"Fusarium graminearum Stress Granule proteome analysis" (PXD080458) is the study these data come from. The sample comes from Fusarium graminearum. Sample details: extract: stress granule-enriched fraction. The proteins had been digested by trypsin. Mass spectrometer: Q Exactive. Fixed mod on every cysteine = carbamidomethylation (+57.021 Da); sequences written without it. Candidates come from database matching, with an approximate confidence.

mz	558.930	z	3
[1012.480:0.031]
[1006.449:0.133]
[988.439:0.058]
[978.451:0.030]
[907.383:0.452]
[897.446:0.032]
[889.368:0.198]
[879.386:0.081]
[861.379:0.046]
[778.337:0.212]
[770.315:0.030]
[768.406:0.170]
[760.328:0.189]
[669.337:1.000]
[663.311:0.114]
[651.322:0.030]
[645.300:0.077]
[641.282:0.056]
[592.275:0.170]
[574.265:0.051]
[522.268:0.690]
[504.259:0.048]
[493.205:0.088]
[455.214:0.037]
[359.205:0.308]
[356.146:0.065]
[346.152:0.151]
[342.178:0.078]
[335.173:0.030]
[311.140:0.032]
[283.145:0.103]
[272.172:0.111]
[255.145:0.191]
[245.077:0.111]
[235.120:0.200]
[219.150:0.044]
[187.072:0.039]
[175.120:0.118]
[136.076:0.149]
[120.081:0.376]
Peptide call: HPEEVADEVFYSPR, confident, 99%
Modifications: none
Molecular formula: C75H107N19O25
Share of listed intensity explained: 98%
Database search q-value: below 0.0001
Taxon: Gibberella zeae
Measured neutral mass: 1673.768 Da
Order not fixed by the main ion series: H1-P2
Peak identities:
175.120 y1+
272.172 y2+
359.205 y3+
522.268 y4+
669.337 y5+
335.173 y5++
768.406 y6+
897.446 y7+
1012.480 y8+
235.120 b2+
493.205 b4+
592.275 b5+
663.311 b6+
778.337 b7+
907.383 b8+
1006.449 b9+
255.145 y2-NH3+
342.178 y3-NH3+
504.259 y4-H2O+
651.322 y5-H2O+
346.152 b3-H2O+
574.265 b5-H2O+
645.300 b6-H2O+
760.328 b7-H2O+
889.368 b8-H2O+
988.439 b9-H2O+
879.386 a8+
978.451 a9+
187.072 internal AD
245.077 internal DE
283.145 internal FY-CO
311.140 internal FY
356.146 internal PEE
455.214 internal PEEV
641.282 internal PEEVAD
120.081 imm F
136.076 imm Y